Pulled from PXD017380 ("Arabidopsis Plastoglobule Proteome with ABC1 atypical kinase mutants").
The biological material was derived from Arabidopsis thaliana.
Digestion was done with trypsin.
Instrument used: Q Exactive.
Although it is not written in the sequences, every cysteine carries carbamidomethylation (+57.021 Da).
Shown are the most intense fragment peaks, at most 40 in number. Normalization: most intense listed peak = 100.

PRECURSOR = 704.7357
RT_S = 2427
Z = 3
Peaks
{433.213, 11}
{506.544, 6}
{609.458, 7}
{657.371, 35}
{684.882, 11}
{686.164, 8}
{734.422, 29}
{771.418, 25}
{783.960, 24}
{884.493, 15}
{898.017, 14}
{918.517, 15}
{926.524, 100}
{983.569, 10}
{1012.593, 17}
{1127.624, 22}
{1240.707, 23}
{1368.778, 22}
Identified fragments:
657.371: y6
771.418: y7 +N
884.493: y8 +L
1012.593: y9 +K
1127.624: y10 +D
1240.707: y11 +L
1368.778: y12 +Q
684.882: y12^2
734.422: y13^2 +V
783.960: y14^2 +V
898.017: y16^2 +DI
926.524: y17^2 +G
433.213: b4
Top hit: FLGDIVVQLDKLNPQVASR (confidence 0.99)
Chemical formula: C95H158N26O28
Mass error: +5.4 ppm
Backbone bonds with an ion: 12 of 18
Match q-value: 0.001
Neutral mass: 2111.185 Da